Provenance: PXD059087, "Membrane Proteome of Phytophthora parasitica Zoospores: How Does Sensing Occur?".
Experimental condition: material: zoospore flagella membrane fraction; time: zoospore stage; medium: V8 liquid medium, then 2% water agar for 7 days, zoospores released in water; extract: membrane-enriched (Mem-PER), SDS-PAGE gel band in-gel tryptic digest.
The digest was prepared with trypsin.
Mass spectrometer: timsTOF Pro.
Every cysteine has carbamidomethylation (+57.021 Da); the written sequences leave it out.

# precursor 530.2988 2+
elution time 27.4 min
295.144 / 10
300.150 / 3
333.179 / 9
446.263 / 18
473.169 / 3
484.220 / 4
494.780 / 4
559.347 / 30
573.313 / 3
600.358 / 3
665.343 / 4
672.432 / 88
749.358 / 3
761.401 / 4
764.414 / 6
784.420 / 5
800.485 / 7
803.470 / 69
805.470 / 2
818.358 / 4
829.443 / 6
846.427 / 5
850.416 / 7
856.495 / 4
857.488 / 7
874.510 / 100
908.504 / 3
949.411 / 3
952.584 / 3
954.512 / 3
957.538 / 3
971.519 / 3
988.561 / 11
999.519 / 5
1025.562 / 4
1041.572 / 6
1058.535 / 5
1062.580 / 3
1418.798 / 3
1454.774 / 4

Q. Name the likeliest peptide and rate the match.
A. ANAMLLLGEK
Confidence: 99%
Next best: nothing close

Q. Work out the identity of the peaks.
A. [(333.18, "y(3)"), (446.26, "y(4)"), (484.22, "b(5)-NH3"), (494.78, "y(9)²⁺"), (559.35, "y(5)"), (672.43, "y(6)"), (803.47, "y(7)"), (856.50, "y(8)-H2O"), (857.49, "y(8)-NH3"), (874.51, "y(8)"), (971.52, "y(9)-NH3"), (988.56, "y(9)")]

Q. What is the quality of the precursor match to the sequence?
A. With a calculated m/z of 530.2970, the error comes to +3.4 ppm.

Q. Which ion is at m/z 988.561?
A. The peak at m/z 988.561 is y(9): the last 9 residues (NAMLLLGEK), charge 1+.

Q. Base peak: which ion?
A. The peak at m/z 874.510 comes from y(8), that is, the last 8 residues (AMLLLGEK), charge 1+.